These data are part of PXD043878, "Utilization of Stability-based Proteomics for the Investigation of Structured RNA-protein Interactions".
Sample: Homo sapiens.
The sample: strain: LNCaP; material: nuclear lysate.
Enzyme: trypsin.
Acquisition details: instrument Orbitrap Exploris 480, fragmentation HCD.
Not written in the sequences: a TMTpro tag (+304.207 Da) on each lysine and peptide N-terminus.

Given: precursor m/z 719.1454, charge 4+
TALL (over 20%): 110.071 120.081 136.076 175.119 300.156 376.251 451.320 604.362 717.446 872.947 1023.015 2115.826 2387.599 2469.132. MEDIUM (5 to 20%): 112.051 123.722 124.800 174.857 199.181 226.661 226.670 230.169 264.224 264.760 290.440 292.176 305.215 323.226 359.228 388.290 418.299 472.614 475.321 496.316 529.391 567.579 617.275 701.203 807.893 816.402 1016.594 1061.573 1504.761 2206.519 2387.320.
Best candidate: AVEILADIIQNSTLGEAEIERER (confidence 90%)
Precursor mass error: +2.0 ppm
Matched intensity: 40%
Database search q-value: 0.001
Taxon: Homo sapiens
Measured neutral mass: 2872.552 Da
Order not shown by the fragments: L5-D7, Q10-E22
Interpreted peaks: {"y1": 175.119, "int LAD": 300.156, "whole tag": 305.215, "b1": 376.251, "b2": 475.321, "b3": 604.362, "b4": 717.446, "y14-NH3(2+)": 807.893, "y14(2+)": 816.402, "y15(2+)": 872.947, "b7": 1016.594}